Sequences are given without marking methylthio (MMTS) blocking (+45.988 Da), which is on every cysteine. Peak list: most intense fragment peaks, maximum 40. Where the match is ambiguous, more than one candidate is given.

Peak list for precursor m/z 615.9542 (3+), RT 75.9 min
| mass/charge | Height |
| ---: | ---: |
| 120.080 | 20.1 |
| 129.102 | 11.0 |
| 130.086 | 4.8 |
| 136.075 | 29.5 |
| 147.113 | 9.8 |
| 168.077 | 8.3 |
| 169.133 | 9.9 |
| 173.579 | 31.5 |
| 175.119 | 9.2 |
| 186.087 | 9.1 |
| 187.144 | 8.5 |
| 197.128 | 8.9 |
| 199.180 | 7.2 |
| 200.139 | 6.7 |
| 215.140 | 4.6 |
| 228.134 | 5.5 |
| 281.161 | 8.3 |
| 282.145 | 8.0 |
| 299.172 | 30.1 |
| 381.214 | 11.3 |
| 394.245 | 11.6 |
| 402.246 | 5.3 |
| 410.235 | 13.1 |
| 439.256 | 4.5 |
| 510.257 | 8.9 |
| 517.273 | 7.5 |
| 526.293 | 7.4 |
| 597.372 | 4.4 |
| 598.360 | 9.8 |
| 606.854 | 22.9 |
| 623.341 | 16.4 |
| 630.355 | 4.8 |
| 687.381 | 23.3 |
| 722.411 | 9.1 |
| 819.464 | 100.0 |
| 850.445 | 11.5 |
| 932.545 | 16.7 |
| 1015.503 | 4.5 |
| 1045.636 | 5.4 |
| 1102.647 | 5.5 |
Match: VASPECLSYYGLDNIR (confidence 0.90)
Elemental formula: C80H124N20O26S2; Theoretical neutral mass: 1844.8437 Da; Precursor error: -1.6 ppm; Matched intensity: 17%; Backbone bonds with an ion: 6 of 15; Specificity: one end was not made by the enzyme; Residues whose order the peaks leave open: V1-Y9, N14-I15
Marked peaks: y1 175.119, y3 402.246, y4 517.273, y5 630.355, y6 687.381, y7 850.445, Imm-Y 136.075

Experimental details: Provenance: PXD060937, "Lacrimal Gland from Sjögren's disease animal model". Taxonomy: Mus musculus. Sample conditions: material: lacrimal gland; strain: BALB/c; health: healthy control; time: 38 weeks of age; extract: urea lysate, S-Trap tryptic digest. The proteins had been digested by trypsin. Mass spectrometer Orbitrap Fusion ETD, fragmentation HCD.